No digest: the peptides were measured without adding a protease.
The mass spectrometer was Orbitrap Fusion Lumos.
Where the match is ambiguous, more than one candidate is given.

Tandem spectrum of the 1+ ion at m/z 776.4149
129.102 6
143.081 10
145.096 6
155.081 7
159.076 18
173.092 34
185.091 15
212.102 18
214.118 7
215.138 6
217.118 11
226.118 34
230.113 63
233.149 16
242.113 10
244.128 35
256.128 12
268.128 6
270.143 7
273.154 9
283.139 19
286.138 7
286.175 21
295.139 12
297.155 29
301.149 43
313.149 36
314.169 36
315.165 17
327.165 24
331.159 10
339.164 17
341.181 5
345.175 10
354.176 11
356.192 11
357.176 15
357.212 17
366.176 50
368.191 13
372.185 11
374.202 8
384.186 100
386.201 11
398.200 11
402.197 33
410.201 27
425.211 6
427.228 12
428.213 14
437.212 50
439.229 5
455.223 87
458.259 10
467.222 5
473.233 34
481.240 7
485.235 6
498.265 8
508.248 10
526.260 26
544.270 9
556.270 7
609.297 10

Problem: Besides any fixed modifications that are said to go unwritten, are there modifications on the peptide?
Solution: None.

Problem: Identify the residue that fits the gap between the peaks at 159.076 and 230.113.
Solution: Between the peaks lies a gap of 71.037, matching alanine (A), for which the residue mass is 71.037.

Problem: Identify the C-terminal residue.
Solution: That is leucine or isoleucine (L/I).

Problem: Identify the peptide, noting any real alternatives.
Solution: SAAATAATL (prob. 95%)

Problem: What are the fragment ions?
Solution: b2 (159.076) | int. AAA (214.118) | y2-H2O (215.138) | int. AAT-H2O (226.118) | b3 (230.113) | y2 (233.149) | int. AAT (244.128) | a4 (273.154) | b4-H2O (283.139) | y3-H2O (286.175) | b4 (301.149) | int. AAAT (315.165) | int. TAAT (345.175) | y4-H2O (357.212) | a5 (374.202) | b5-H2O (384.186) | b5 (402.197) | b6-H2O (455.223) | y5-H2O (458.259) | b6 (473.233) | b7-H2O (526.260) | b7 (544.270)

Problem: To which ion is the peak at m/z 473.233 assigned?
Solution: For m/z 473.233, the assignment is b6: the first 6 residues (SAAATA), charge 1+.

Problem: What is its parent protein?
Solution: Transcription initiation factor IIA subunit 1 (GTF2A1, P52655, Homo sapiens), residues 135 to 143.